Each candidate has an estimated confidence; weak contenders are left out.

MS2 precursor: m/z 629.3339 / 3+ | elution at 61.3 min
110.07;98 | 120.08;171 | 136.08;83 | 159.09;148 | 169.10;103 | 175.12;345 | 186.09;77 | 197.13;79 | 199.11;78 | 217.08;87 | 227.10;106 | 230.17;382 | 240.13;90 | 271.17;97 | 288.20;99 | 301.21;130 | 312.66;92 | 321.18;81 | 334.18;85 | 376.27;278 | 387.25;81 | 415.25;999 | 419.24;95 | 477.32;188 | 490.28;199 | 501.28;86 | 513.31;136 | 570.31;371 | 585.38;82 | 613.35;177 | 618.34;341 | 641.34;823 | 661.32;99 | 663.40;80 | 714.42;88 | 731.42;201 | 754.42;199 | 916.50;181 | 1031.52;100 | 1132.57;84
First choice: (+229.16)-ANPELTDGQIQAMLR
Conf.: high, 99%
Formula: C77[13C]4H137N22[15N]O26S; From protein: Acetyl-CoA carboxylase 1 (Acaca, Q5SWU9); Cleavage: one end was not made by the enzyme; Order taken from the database: P3-E4, G8-Q9
Fragment ions:
110.07;98 (none) | 120.08;171 (none) | 136.08;83 (none) | 159.09;148 (none) | 169.10;103 (none) | 175.12;345 (y1+) | 186.09;77 (internal GQ) | 197.13;79 (none) | 199.11;78 (internal PE-CO) | 217.08;87 (internal TD) | 227.10;106 (internal PE) | 230.17;382 (tag ion) | 240.13;90 (none) | 271.17;97 (y2-NH3+) | 288.20;99 (y2+) | 301.21;130 (b1+) | 312.66;92 (none) | 321.18;81 (none) | 334.18;85 (none) | 376.27;278 (none) | 387.25;81 (a2+) | 415.25;999 (b2+) | 419.24;95 (y3+) | 477.32;188 (none) | 490.28;199 (y4+) | 501.28;86 (none) | 513.31;136 (none) | 570.31;371 (none) | 585.38;82 (none) | 613.35;177 (a4+) | 618.34;341 (y5+) | 641.34;823 (b4+) | 661.32;99 (none) | 663.40;80 (none) | 714.42;88 (none) | 731.42;201 (y6+) | 754.42;199 (b5+) | 916.50;181 (y8+) | 1031.52;100 (y9+) | 1132.57;84 (y10+)

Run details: The biological source of the sample is Mus musculus. Peptides were produced with trypsin as the protease. Fragmentation: HCD; instrument: Q Exactive Plus.